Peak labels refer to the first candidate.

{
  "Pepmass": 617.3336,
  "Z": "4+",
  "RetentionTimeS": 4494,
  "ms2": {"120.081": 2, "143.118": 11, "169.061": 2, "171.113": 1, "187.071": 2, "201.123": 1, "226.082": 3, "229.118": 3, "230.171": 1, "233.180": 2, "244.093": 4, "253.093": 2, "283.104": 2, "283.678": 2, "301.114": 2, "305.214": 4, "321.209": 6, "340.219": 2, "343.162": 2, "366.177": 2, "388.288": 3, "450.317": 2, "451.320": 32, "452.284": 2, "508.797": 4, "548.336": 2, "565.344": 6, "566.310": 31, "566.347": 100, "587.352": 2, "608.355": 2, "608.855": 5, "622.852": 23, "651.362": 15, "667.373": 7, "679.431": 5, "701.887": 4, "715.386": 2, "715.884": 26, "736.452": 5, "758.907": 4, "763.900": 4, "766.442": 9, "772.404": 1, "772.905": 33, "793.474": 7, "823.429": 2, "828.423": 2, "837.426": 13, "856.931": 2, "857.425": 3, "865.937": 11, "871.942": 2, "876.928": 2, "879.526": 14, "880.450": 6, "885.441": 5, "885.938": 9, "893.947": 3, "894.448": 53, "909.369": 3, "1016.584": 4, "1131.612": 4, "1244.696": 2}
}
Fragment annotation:
- 451.320: y1 +K(tmtpro)
- 566.347: y2 +D
- 283.678: y2^2+
- 679.431: y3 +I
- 340.219: y3^2+
- 736.452: y4 +G
- 793.474: y5 +G
- 452.284: b1 +(tmtpro)-F
- 667.373: b3 +SQ
- 766.442: b4 +V
- 879.526: b5 +L
- 1016.584: b6 +H
- 508.797: b6^2+
- 1131.612: b7 +D
- 566.310: b7^2+
- 1244.696: b8 +I
- 622.852: b8^2+
- 651.362: b9^2+ +G
- 715.884: b10^2+ +E
- 772.905: b11^2+ +N
- 837.426: b12^2+ +E
- 865.937: b13^2+ +G
- 894.448: b14^2+ +G
- 548.336: y2-H2O
- 763.900: b11-H2O^2+
- 828.423: b12-H2O^2+
- 856.931: b13-H2O^2+
- 857.425: b13-NH3^2+
- 885.441: b14-H2O^2+
- 885.938: b14-NH3^2+
- 143.118: int(IG-CO)
- 169.061: int(GE-H2O)
- 171.113: int(IG)
- 187.071: int(GE)
- 201.123: int(DI-CO)
- 226.082: int(EN-H2O)
- 229.118: int(DI)
- 244.093: int(EN)
- 253.093: int(HD)
- 283.104: int(GEN-H2O)
- 301.114: int(GEN)
- 343.162: int(GGID)
- 366.177: int(LHD)
- 120.081: imm F
- 305.214: intact tag
ID: (tmtpro)-FSQVLHDIGENEGGIDK(tmtpro)
Confidence in the match: almost certain
Modifications: a TMTpro tag on the N-terminus and a TMTpro tag on K17
Molecular formula: C96[13C]14H174N24[15N]4O35
Theoretical neutral mass: 2465.3047 Da
Precursor mass error: +0.2 ppm
Intensity explained: 89%
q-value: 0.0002
Neutral mass: 2465.305 Da
Stretches of unproven order: S2-Q3

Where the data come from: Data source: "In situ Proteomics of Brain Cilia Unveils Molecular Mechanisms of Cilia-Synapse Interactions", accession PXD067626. Sample from Mus musculus. Recorded for this sample: extract: streptavidin-enriched biotinylated proteins; fraction: fraction 5. The proteins were cleaved with trypsin. Fragmentation | HCD.